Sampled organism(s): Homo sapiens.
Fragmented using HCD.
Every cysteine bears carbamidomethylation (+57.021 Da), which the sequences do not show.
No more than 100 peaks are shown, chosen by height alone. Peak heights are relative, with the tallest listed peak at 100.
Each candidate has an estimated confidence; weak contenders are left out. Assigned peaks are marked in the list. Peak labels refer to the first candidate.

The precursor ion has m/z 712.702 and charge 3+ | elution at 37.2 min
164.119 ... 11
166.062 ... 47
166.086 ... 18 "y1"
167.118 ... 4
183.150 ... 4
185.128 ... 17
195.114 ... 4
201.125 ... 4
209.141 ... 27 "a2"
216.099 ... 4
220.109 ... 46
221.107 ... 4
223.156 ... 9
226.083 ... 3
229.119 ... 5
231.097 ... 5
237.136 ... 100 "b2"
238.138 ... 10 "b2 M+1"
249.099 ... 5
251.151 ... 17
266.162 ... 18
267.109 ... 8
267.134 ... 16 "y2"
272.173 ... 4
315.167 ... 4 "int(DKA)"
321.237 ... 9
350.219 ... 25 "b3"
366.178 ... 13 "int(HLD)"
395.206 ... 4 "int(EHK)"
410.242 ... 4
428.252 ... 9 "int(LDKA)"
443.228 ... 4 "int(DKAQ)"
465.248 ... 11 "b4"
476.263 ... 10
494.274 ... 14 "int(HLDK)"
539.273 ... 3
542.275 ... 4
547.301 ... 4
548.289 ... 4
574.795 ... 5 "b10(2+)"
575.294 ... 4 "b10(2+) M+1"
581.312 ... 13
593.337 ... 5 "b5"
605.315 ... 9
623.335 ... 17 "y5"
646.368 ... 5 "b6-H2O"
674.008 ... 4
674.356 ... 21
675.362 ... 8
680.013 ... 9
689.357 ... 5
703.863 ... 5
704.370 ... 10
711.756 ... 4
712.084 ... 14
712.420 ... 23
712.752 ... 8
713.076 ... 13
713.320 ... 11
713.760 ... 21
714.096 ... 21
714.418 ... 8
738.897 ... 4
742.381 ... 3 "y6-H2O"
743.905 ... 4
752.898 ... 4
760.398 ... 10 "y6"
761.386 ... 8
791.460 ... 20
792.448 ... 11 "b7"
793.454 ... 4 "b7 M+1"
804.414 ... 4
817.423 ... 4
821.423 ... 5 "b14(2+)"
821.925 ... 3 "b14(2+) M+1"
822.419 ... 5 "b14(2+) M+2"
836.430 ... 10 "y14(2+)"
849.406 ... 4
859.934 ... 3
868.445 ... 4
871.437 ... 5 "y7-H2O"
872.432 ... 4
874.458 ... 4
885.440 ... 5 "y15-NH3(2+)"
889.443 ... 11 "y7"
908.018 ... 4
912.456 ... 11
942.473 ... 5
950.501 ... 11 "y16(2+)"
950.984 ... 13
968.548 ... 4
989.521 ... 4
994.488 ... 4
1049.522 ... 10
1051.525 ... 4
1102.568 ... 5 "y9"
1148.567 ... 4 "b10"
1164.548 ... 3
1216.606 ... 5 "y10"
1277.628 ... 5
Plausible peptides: {"VHLDKAQQNNVEHKVETF": 0.99}
Modifications: none | Molecular formula: C93H146N28O30 | Monoisotopic mass: 2135.0760 Da | Bonds covered: 14 of 17 | Source protein: Small ribosomal subunit protein eS7 (RPS7, P62081) | Position in protein: 156-173 | Organism: Homo sapiens